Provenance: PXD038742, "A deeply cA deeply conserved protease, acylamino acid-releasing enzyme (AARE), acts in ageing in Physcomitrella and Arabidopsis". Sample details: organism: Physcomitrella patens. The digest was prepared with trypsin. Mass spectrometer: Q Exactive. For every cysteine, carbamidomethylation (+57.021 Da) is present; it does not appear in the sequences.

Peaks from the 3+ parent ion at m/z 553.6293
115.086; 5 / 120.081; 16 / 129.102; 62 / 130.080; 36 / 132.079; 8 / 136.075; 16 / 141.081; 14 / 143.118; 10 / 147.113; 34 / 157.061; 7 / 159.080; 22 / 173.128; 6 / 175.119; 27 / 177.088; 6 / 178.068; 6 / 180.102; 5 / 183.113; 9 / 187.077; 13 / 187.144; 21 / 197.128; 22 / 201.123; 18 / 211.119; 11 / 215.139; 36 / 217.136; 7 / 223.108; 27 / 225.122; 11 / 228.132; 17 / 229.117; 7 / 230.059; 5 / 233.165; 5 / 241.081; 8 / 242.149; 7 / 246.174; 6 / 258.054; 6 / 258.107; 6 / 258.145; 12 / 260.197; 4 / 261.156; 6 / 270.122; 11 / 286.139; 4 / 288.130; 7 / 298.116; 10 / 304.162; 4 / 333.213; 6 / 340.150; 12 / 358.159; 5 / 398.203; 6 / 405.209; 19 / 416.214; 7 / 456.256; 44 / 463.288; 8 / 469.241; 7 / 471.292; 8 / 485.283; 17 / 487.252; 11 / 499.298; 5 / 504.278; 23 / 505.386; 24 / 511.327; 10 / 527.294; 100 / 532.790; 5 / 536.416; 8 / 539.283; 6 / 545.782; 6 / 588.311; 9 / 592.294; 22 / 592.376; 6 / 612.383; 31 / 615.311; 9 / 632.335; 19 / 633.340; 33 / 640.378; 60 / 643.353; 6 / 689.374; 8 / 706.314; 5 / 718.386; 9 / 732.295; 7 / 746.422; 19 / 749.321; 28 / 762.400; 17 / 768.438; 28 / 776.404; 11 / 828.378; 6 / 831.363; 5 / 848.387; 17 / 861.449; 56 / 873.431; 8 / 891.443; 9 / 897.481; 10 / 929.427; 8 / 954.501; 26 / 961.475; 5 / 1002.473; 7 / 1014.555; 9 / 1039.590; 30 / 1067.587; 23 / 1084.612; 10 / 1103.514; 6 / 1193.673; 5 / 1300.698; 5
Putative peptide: ARLDAIQEGIKEGTAS
Conf.: 99%
Mods: none; Chemical formula: C69H119N21O26; Monoisotopic mass: 1657.8635 Da; Mass error: +1.5 ppm; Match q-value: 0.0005; Precursor neutral mass: 1657.866 Da; Residues the ladder does not order: A1-D4, K11-T14, A15-S16
Ion assignments: 177.088 [y2], 592.294 [y6], 762.400 [y8], 891.443 [y9], 456.256 [b4], 527.294 [b5], 640.378 [b6], 768.438 [b7], 897.481 [b8], 954.501 [b9], 1067.587 [b10], 873.431 [y9-H2O], 1002.473 [y10-NH3], 211.119 [b2-NH3], 469.241 [b9-NH3++], 499.298 [a5], 612.383 [a6], 1039.590 [a10], 416.214 [int. KEGT]